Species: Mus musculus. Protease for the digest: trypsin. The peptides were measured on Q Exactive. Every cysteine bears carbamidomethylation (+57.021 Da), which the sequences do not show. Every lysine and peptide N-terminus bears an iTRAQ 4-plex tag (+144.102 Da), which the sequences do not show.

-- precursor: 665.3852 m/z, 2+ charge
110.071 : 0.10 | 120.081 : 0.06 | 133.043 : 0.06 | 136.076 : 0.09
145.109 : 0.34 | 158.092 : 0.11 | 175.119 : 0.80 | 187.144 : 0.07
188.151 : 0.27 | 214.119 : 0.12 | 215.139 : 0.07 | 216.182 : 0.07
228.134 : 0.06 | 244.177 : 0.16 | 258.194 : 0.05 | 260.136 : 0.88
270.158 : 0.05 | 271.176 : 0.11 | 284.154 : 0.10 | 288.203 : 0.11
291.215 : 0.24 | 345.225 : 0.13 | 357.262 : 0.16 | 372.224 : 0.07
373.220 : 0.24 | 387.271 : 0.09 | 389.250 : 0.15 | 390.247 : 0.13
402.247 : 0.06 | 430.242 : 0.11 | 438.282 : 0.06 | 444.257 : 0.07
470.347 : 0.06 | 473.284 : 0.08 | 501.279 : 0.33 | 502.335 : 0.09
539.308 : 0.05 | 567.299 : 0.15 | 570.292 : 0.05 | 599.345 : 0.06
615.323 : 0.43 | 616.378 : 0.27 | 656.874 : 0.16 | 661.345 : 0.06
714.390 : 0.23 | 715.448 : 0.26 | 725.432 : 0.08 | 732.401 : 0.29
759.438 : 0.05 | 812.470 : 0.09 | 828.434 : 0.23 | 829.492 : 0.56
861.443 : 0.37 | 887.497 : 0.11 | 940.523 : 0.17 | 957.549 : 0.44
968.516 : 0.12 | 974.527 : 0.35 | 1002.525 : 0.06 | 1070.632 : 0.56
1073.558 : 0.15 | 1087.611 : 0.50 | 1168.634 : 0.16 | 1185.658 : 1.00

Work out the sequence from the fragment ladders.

The uncharged mass of the precursor at m/z 665.3852 (2+) is 1328.756 Da.

From the C-terminus, the y series, with water plus one proton (19.018) as its origin:
y1 175.119: +156.101 = R
y2 288.203: +113.084 = L/I
y3 389.250: +101.047 = T
y4 502.335: +113.085 = L/I
y5 616.378: +114.043 = N
y6 715.448: +99.070 = V
y7 829.492: +114.044 = N
y8 957.549: +128.057 = Q
y9 1070.632: +113.083 = L/I
Last y ion to MH+: 259.13 = D with the terminal +144.10

The b series is read from the N-terminus and starts from a proton (1.007):
b1 260.136: +259.129 = D with the terminal +144.10
b2 373.220: +113.084 = L/I
b3 501.279: +128.059 = Q
b4 615.323: +114.044 = N
b5 714.390: +99.067 = V
b6 828.434: +114.044 = N

The peptide DLQNVNITLR is the match, with a theoretical mass of 1328.753 Da. These steps cannot tell L from I.

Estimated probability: 99%
What each peak is: y1 = 175.119, y2 = 288.203, y3 = 389.250, y4 = 502.335, y5 = 616.378, y6 = 715.448, y7 = 829.492, y8 = 957.549, y9 = 1070.632, b1 = 260.136, b2 = 373.220, b3 = 501.279, b4 = 615.323, b5 = 714.390, b6 = 828.434, y1-NH3 = 158.092, y2-NH3 = 271.176, y3-NH3 = 372.224, y7-NH3 = 812.470, y8-NH3 = 940.523, a2 = 345.225, a3 = 473.284, precursor-NH3++ = 656.874, internal IT-CO = 187.144, internal NV = 214.119, internal IT = 215.139, internal NI = 228.134, tag ion = 145.109